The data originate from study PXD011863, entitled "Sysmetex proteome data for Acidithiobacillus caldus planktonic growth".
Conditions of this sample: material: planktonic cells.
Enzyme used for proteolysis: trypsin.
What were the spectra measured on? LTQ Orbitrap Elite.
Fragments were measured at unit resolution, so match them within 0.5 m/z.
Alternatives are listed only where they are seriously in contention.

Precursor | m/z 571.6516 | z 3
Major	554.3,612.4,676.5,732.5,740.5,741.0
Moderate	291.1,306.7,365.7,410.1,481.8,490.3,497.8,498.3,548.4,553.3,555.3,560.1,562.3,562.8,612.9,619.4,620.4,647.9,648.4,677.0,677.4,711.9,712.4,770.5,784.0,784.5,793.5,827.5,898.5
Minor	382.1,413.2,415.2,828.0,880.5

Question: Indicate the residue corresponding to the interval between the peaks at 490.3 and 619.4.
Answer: The difference is 129.1, which corresponds to glutamate (E), residue mass 129.0.

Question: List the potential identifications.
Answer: RALRDGAIAVAEAGAGSK
Probability correct: 99%

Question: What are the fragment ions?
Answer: 291.1 = y3 | 306.7 = b5++ | 365.7 = b11+++ | 490.3 = y6 | 612.4 = b5 or b12++ | 619.4 = y7 | 647.9 = b13++ | 676.5 = b14++ | 711.9 = b15++ | 740.5 = b7 or b16++ | 784.0 = b17++

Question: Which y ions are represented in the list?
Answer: y3, y6 and y7.

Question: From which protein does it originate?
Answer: Transketolase (BAE27_14065, A0A1E7YJG0), residues 588 to 605 (other genes whose proteins hold it: 1).